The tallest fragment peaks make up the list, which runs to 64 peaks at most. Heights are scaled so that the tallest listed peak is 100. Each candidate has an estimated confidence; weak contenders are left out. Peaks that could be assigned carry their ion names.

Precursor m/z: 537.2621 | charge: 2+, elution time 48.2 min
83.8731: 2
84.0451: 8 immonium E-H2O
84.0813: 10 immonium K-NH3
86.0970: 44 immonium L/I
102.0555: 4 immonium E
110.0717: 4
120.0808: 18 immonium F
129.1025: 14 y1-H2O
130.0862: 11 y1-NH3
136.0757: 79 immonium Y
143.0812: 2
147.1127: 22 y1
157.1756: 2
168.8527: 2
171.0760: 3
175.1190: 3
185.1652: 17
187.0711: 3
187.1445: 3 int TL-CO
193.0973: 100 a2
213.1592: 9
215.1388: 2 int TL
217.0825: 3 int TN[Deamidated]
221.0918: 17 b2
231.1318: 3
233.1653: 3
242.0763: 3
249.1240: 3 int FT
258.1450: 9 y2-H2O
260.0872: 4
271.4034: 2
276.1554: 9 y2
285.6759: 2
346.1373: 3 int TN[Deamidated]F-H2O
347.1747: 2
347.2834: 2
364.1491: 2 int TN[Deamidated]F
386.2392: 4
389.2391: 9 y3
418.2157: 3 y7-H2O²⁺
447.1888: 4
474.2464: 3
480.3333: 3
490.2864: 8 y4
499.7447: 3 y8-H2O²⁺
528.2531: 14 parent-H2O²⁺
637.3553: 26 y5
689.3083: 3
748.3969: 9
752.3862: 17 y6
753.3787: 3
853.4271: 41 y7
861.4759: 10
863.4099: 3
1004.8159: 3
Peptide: GYTN[Deamidated]FTLEK
How sure: 99%
Modified residues: deamidation on N4
Formula: C49H72N10O17
Precursor mass error: +1.8 ppm
From protein: Collagen alpha-2(VI) chain (COL6A2, P12110)
Location: 627-635
Organism: Homo sapiens
Precursor neutral mass: 1072.510 Da
Order not fixed by the main ion series: G1-Y2

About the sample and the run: The biological source of the sample is Homo sapiens. Experimental condition: material: lung tissue; clinical group: adjacent non-malignant lung tissue; method: nanoLC-MS/MS, Q Exactive Plus, data-dependent, label-free. MS/MS fragmentation: HCD.